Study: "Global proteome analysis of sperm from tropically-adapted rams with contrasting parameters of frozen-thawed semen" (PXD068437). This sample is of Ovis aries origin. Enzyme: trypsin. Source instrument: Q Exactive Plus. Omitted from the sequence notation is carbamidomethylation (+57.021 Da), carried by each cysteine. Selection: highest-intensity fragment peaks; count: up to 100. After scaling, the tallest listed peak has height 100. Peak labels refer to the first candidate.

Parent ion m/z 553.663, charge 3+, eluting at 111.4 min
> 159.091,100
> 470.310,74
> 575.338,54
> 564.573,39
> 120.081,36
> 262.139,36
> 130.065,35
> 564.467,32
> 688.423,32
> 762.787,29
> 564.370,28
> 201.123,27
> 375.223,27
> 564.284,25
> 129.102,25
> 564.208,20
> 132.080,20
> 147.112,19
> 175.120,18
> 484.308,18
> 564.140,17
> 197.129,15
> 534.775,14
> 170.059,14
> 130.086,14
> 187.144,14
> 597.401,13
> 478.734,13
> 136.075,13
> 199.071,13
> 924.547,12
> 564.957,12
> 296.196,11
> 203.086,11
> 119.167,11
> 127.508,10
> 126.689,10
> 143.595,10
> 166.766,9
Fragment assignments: y1 at 147.112; y2 at 262.139; y3 at 375.223; y5 at 575.338; y6 at 688.423; b4 at 484.308; b5 at 597.401; y1-18 at 129.102; y1-17 at 130.086; imm. W at 159.091
Call: KLELISTWLSIIDK
Certainty: near certain
Could also be: none in contention
Mods: none
Monoisotopic mass: 1657.9655 Da
Bonds covered: 7 of 13
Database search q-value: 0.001
Measured neutral mass: 1657.967 Da
Residues the ladder does not order: K1-L4, S6-W8, S10-I11